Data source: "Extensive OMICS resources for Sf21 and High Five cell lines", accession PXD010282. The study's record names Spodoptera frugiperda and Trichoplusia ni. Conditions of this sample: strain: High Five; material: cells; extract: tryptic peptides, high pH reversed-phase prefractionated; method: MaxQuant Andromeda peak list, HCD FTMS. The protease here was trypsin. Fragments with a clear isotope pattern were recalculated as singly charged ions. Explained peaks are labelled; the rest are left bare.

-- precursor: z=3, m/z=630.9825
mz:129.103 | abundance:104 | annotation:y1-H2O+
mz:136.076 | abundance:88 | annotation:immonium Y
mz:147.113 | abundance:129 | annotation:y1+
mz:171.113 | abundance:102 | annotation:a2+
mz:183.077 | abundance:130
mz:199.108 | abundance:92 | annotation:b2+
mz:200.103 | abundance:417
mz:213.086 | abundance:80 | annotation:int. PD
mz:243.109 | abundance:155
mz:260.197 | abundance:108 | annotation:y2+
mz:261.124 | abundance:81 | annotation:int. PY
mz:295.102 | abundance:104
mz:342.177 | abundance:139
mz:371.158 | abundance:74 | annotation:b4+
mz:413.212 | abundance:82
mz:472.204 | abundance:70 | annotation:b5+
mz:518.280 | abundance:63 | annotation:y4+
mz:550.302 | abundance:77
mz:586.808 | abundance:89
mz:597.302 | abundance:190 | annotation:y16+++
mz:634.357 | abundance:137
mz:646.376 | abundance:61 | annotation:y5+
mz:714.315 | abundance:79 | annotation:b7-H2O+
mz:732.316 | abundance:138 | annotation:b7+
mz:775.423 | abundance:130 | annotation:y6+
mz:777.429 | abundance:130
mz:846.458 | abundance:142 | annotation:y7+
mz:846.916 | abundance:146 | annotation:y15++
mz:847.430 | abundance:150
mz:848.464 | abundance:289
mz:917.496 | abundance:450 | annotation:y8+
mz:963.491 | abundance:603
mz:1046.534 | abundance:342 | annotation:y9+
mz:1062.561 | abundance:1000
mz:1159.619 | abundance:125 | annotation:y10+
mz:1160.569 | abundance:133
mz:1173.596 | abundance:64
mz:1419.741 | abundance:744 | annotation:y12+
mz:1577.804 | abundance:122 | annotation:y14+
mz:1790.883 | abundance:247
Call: TPDGTPYLEAAEKEEIK
Certainty: 99%
Mods: none
Formula: C83H131N19O31
Calculated mass: 1889.9258 Da
Bonds covered: 14 of 16
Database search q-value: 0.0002
Measured neutral mass: 1889.926 Da